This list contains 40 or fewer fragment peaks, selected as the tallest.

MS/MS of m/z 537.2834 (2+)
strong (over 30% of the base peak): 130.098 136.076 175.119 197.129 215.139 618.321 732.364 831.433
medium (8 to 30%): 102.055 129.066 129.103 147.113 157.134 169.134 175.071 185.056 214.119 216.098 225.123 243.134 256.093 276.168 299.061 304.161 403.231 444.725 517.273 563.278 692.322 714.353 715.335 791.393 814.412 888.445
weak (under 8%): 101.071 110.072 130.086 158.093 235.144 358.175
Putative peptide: EIVNTNVER [confident]
Modified residues: none
Formula: C44H76N14O17
Mass error: +0.9 ppm
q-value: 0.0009
Precursor neutral mass: 1072.552 Da
Termini: one end was not made by the enzyme
Marked peaks: 102.055 (a_1) | 158.093 (y_1-NH3) | 175.119 (y_1) | 214.119 (int VN) | 215.139 (a_2) | 216.098 (int NT) | 225.123 (b_2-H2O) | 243.134 (b_2) | 304.161 (y_2) | 358.175 (y_6-NH3 2+) | 403.231 (y_3) | 517.273 (y_4) | 618.321 (y_5) | 714.353 (y_6-H2O) | 715.335 (y_6-NH3) | 732.364 (y_6) | 814.412 (y_7-NH3) | 831.433 (y_7)

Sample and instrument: This one is from Drosophila melanogaster. Proteins were proteolysed with trypsin. MS/MS on Q Exactive, fragmentation by HCD.